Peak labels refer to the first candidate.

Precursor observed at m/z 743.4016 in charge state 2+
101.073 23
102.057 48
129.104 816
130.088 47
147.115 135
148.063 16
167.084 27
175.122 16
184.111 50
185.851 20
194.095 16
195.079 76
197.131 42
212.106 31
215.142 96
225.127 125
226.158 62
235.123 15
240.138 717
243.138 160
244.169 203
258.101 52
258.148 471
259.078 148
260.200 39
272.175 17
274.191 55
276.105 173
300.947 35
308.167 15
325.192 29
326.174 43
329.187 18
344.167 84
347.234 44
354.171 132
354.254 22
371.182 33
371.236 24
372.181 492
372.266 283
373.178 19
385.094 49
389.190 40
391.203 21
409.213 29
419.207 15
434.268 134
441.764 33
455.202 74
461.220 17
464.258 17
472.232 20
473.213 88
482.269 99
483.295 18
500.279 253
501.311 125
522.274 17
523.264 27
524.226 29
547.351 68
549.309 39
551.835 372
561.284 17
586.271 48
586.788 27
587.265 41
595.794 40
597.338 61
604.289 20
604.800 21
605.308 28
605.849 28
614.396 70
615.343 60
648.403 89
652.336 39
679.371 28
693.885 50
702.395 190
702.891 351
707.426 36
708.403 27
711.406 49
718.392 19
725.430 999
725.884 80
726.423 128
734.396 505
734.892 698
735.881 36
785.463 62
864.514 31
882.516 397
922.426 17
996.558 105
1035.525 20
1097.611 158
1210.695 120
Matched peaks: 101.073: a1; 129.104: y1-H2O; 130.088: y1-NH3; 147.115: y1; 212.106: b2-CH4SO; 259.078: b2-NH3; 260.200: y2; 276.105: b2; 325.192: b3-CH4SO; 329.187: internal-ITN; 347.234: y3; 371.182: b3-H2O; 389.190: b3; 434.268: y4; 441.764: y8++; 461.220: b8-H2O++; 472.232: b4-H2O; 473.213: b4-NH3; 547.351: y5; 549.309: y10++; 561.284: b10-H2O++; 586.271: b5-H2O; 597.338: y11-NH3++; 604.289: b5; 604.800: b11-H2O++; 605.308: b11-H2O++ isotope; 605.849: y11++; 648.403: y6; 679.371: y12++; 711.406: p-CH4SO++; 734.396: p-H2O++; 734.892: p-NH3++; 785.463: y7; 864.514: y8-H2O; 882.516: y8; 922.426: b8-NH3; 996.558: y9; 1097.611: y10; 1210.695: y11
Interpretation: QM[+15.9949]ITNPHTISSIK - 99%
Modified residues: oxidation on M2
Elemental formula: C63H108N18O21S
Calculated mass: 1484.7657 Da
Error: +15.4 ppm
Share of listed intensity explained: 40%
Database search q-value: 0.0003
Order taken from the database: none

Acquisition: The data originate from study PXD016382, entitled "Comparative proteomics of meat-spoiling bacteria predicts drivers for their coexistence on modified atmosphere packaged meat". The sample: material: bacterial cells; medium: meat simulation medium; time: exponential growth phase. The proteins underwent trypsin digestion. The instrument in this experiment was Q Exactive HF-X; ions were fragmented by HCD.